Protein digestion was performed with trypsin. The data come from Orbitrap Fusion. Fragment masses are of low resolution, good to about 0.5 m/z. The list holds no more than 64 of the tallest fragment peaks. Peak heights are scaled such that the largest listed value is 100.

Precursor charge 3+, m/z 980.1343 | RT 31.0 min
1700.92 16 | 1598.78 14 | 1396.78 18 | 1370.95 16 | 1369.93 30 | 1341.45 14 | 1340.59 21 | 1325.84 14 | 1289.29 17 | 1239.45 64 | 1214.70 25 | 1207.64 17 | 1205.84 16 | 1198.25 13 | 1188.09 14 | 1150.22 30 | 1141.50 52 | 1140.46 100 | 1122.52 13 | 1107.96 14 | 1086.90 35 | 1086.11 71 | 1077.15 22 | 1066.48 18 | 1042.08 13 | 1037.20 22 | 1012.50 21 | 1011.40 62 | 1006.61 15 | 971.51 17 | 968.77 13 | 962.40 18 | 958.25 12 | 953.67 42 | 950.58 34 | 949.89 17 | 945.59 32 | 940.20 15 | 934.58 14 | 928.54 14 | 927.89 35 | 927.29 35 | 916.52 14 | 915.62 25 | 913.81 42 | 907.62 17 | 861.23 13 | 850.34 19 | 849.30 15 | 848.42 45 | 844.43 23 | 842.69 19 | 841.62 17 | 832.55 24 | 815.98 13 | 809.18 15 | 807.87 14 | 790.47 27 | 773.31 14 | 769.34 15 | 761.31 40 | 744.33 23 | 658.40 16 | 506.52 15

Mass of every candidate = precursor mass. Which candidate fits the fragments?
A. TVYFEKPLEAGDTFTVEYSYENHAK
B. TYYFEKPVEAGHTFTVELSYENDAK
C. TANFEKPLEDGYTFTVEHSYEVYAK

Selected: A, TVYFEKPLEAGDTFTVEYSYENHAK. b and y ions with a match: 18 for A, 2 for B and 6 for C.

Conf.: almost certain
Fragment assignments: 1140.46 -> y9, 1086.11 -> y19(2+), 1239.45 -> y10, 1011.40 -> y8, 1141.50 -> y9 M+1, 848.42 -> y7, 913.81 -> y23(3+), 761.31 -> y6, 1150.22 -> y20(2+), 1369.93 -> y23(2+), 1214.70 -> y21(2+), 744.33 -> y12(2+) or y6-NH3, 1037.20 -> b18-H2O(2+) or y18(2+), 1077.15 -> y19-H2O(2+), 1012.50 -> y8 M+1, 1340.59 -> y11, 850.34 -> b15(2+), 1396.78 -> b24(2+), 1207.64 -> a11, 849.30 -> y7 M+1, 1598.78 -> b14, 1341.45 -> y11 M+1, 1122.52 -> y9-H2O